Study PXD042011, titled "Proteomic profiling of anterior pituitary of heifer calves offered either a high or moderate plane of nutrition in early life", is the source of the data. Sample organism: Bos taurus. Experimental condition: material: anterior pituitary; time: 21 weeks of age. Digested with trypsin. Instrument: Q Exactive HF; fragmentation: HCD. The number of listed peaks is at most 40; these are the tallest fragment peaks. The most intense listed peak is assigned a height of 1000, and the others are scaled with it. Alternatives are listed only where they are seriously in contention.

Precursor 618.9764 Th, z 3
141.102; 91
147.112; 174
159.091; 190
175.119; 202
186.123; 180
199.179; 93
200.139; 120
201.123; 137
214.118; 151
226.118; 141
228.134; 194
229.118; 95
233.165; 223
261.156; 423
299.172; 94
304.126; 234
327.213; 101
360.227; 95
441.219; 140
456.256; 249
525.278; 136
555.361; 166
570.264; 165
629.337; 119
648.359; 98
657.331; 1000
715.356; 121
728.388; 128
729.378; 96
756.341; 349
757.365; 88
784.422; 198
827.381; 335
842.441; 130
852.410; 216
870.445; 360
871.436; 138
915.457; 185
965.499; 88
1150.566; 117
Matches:
1) KINLAEDMLAWEHER (0.99)
Formula: C81H127N23O25S
Calculated mass: 1853.9094 Da
Precursor mass error: -1.1 ppm
Backbone bonds with an ion: 7 of 14
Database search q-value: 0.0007
Protein match: BOS complex subunit NCLN (NCLN, A0AAA9TFI9)
Residues: 360-374
Measured neutral mass: 1853.907 Da
Stretches of unproven order: K1-D7, H13-E14
Annotation:
m/z 175.119: y1+
m/z 441.219: y3+
m/z 570.264: y4+
m/z 756.341: y5+
m/z 827.381: y6+
m/z 784.422: b7+
m/z 915.457: b8+
m/z 299.172: internal NLA
m/z 159.091: immonium W